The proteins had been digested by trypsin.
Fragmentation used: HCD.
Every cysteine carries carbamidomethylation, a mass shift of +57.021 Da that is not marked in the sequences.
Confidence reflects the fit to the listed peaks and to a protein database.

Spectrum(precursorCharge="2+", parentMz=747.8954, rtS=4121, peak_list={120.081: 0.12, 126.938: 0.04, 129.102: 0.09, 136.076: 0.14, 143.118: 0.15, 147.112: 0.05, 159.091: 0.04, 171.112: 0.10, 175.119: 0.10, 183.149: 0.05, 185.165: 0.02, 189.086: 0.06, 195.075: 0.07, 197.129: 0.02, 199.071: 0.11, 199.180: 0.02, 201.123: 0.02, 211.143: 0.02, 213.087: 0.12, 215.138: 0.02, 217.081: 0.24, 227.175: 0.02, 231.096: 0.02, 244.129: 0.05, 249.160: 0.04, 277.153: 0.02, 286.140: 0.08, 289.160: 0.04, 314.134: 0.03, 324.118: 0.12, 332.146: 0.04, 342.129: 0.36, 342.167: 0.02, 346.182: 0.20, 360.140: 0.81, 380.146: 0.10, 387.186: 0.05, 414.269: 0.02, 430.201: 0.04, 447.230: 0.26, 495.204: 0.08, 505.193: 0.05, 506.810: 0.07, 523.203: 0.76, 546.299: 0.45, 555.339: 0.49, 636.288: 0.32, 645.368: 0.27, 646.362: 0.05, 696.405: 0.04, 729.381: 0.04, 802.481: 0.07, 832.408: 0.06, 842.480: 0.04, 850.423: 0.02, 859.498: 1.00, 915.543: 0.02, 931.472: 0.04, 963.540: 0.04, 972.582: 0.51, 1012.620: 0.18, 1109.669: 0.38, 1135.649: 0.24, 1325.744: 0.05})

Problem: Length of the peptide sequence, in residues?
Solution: Length: 13 residues.

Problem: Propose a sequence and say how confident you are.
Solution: (+42.01)-TSEYIITVVTGNR
Estimated probability: 99%

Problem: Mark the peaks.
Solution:
136.076: imm. Y
175.119: y1
189.086: int(SE-CO)
197.129: int(IT-H2O)
199.071: int(SE-H2O)
199.180: int(II-CO)
201.123: int(TV)
213.087: b2-H2O
215.138: int(IT)
217.081: int(SE)
227.175: int(II)
231.096: b2
249.160: int(YI-CO)
277.153: int(YI)
289.160: y2
332.146: a3
342.129: b3-H2O
346.182: y3
360.140: b3
380.146: int(SEY)
430.201: y4-NH3
447.230: y4
505.193: b4-H2O
523.203: b4
546.299: y5
636.288: b5
645.368: y6
729.381: y7-NH3
832.408: b7-H2O
842.480: y8-NH3
850.423: b7
859.498: y8
931.472: b8-H2O
972.582: y9
1135.649: y10
Probably mixed in: GIDTPPIFQLGPIK, 2+, precursor 748.43. Ions: y1 147.112, b2 171.112, b3 286.140, b4 387.186, y4 414.269, y7 802.481, y9 1012.620, y10 1109.669, y12 1325.744